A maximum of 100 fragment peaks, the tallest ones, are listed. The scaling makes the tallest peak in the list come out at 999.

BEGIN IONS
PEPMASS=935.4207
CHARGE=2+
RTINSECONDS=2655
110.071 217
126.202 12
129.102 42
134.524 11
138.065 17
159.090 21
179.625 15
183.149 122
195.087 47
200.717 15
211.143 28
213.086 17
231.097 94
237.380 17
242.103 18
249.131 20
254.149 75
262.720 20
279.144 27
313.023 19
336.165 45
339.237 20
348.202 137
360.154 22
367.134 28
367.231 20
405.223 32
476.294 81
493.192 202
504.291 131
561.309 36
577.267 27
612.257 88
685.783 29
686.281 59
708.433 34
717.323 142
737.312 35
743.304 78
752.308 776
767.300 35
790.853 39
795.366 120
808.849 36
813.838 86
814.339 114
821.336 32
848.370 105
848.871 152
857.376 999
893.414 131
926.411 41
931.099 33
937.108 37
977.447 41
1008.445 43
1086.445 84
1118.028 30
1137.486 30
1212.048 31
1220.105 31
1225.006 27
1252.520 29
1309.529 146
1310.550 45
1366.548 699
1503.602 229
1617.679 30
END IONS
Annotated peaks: y4 493.192; y6 +PF 737.312; y7 +R 893.414; y8 +D 1008.445; y9 +E 1137.486; y10 +D 1252.520; y11 +G 1309.529; y12 +G 1366.548; y13 +H 1503.602; y13^2 752.308; y14^2 +L 808.849; y15^2 +P 857.376; b3 +GVP 254.149; b4 +L 367.231; b5 +H 504.291; b6 +G 561.309; b15^2 795.366; y13-H2O^2 743.304; y15-H2O^2 848.370; y15-NH3^2 848.871; a2 129.102; a4 339.237; a5 476.294; p-H2O^2 926.411; internal PL-CO 183.149; internal HG 195.087; internal PL 211.143; internal PD 213.086; internal PLH 348.202; internal FPD 360.154; internal HGGD 367.134; internal PLHG 405.223; internal PLHGGD 577.267; imm. H 110.071
Rank 1: GVPLHGGDEDRPFPDFD
Certainty: confident, 99%
Calculated monoisotopic mass: 1868.8329 Da
Precursor mass error: -3.3 ppm
From protein: Bombesin receptor-activated protein C6orf89 (C6orf89, Q6UWU4)
Residues: 121-137
Organism: Homo sapiens
Residues the ladder does not order: G1-V2, P12-F13, P14-D15, F16-D17

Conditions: Derived from Homo sapiens. The fragmentation method was HCD.